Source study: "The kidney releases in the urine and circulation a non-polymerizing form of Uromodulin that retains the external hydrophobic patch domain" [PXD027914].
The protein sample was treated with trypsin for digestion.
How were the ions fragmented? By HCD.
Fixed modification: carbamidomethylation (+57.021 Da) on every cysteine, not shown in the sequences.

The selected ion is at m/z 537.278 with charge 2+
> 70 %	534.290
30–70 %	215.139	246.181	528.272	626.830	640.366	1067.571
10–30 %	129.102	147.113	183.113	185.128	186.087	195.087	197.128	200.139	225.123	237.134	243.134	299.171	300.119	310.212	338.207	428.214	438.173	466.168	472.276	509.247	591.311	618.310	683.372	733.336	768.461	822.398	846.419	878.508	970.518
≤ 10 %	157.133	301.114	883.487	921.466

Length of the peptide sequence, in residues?
9 amino acid residues.

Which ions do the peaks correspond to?
y(1) at 147.113, y(5) at 618.310, y(6) at 733.336, y(7) at 846.419, y(1)-H2O at 129.102, a(2) at 200.139, prec-H2O²⁺ at 528.272

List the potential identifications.
QVLDELNDK (confidence 99%)
Probable co-eluting peptide: ELIANPSDKPAPEVK, 3+, precursor 536.63. Ions: b(2) at 243.134, y(2) at 246.181, y(4) at 472.276, y(6) at 640.366, y(7) at 768.461, y(8) at 883.487, y(9) at 970.518, y(10) at 1067.571